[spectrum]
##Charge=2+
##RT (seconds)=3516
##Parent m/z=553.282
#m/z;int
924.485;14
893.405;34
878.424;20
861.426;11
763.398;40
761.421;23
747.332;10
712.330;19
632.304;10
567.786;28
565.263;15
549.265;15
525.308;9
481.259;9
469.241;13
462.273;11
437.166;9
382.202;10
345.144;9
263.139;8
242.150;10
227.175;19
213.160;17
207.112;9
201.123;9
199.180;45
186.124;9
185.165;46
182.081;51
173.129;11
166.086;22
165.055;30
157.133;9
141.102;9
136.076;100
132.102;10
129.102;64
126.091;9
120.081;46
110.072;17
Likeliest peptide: LVFKSDAYY
Reliability: high
Modified residues: none
Chemical formula: C54H76N10O15
Intensity explained: 42%
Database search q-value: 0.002
Species: Homo sapiens
Neutral mass: 1104.549 Da
Stretches of unproven order: L1-V2, F3-A7
Peak assignments:
* 182.08 = y1+
* 345.14 = y2+
* 893.41 = y7+
* 213.16 = b2+
* 761.42 = b7+
* 924.49 = b8+
* 185.17 = a2+
* 437.17 = internal SDAY
* 462.27 = internal VFKS
* 120.08 = imm. F
* 136.08 = imm. Y

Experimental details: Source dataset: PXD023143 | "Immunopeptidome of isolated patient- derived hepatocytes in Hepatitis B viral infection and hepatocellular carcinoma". Derived from Homo sapiens. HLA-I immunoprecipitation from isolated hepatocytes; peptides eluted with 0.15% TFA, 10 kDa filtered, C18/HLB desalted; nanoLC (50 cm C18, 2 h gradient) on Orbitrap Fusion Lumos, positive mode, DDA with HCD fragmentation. Experimental condition: extract: HLA-I bound peptides (immunoprecipitation). The analysis was done without digesting the sample with a protease. Run on Orbitrap Fusion Lumos, fragmented with HCD.